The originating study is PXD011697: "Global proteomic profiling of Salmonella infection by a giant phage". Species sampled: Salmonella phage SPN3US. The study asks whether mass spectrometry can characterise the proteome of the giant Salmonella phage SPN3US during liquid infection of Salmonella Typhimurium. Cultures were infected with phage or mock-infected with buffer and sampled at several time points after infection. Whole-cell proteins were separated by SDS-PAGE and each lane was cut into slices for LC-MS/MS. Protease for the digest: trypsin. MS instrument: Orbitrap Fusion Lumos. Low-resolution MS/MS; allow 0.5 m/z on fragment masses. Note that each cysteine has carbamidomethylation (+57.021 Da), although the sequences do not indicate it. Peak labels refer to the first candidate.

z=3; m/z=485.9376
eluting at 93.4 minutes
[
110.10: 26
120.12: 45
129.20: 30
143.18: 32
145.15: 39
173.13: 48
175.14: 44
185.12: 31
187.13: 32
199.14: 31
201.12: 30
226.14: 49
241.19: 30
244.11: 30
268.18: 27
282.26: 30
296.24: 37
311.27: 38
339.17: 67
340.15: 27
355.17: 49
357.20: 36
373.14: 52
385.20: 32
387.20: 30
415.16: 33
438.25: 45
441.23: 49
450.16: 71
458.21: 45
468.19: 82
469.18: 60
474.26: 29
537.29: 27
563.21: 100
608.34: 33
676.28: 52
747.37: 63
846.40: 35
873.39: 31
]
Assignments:
- 145.15: a2
- 173.13: b2
- 175.14: y1
- 282.26: y4++
- 355.17: b8++
- 450.16: y3
- 563.21: y4
- 676.28: y5
- 747.37: y6
- 846.40: y7
Best match: ATPGAIVVAIICDR (99%)
Modified residues: only the fixed ones
Calculated monoisotopic mass: 1454.7915 Da
Mass error: -0.4 ppm
Explained intensity: 32%
Observed mass: 1454.791 Da
Residues the ladder does not order: A1-T2, P3-V7, C12-D13